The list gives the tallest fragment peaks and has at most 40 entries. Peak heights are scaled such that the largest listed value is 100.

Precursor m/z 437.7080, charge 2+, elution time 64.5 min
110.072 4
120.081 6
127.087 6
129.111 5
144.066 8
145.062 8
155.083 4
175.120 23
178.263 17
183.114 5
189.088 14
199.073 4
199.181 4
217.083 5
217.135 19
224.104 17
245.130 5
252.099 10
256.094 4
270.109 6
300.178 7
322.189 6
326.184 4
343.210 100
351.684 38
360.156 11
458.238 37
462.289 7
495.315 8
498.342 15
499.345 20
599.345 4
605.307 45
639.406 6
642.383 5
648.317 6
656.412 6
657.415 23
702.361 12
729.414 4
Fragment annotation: 175.120 y1, 343.210 y3, 458.238 y4, 605.307 y5, 702.361 y6, 351.684 y6++, 270.109 b3, 326.184 y3-NH3, 252.099 b3-H2O, 145.062 a2, 127.087 int GP-CO, 155.083 int GP, 217.135 int PF-CO, 245.130 int PF, 360.156 int PFD, 120.081 F immonium
Sequence: DGPFDPAR [secure]
Modifications: none
Formula: C38H55N11O13
Precursor error: +3.8 ppm
Intensity explained: 62%
Bond coverage: 5 of 7
Protein: gamma-glutamyl-gamma-aminobutyrate hydrolase (RHE_CH03620, Q2K461)
Location: 173-180
Taxon: Rhizobium etli
Observed mass: 873.401 Da

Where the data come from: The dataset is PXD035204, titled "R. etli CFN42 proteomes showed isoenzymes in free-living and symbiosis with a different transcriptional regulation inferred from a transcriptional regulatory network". In terms of species, the sample is from Rhizobium etli CFN 42. The sample: strain: CFN42; material: bacteroids from root nodules; setting: symbiosis with Phaseolus vulgaris; time: 18 days post-inoculation. The proteins had been digested by trypsin. The instrument was LTQ, and the fragmentation method was HCD.